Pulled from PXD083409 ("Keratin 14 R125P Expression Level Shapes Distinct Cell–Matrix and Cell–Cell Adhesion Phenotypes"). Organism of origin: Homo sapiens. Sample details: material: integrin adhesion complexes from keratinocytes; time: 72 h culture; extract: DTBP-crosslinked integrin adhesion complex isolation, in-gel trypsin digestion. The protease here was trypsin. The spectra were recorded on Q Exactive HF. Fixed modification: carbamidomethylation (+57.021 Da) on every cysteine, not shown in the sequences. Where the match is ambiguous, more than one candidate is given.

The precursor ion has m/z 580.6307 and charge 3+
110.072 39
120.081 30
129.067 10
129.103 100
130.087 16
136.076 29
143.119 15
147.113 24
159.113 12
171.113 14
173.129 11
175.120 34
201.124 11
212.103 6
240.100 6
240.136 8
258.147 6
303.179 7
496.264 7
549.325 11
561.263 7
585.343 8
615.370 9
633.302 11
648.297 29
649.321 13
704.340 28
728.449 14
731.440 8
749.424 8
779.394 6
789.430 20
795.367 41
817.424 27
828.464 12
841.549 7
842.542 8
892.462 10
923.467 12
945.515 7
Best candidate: AFREEAIKFSEEQR [secure]
Mods: none
Molecular formula: C76H118N22O25
Matched intensity: 37%
Protein match: X-ray repair cross-complementing protein 5 (XRCC5, P13010)
Taxon: Homo sapiens
Measured neutral mass: 1738.870 Da
Residues the ladder does not order: A1-E5
Fragment matches: 120.081 is imm. F, 175.120 is y1, 303.179 is y2, 561.263 is y4, 633.302 is b5, 648.297 is y5, 704.340 is b6, 789.430 is a7, 795.367 is y6, 817.424 is b7, 923.467 is y7, 945.515 is b8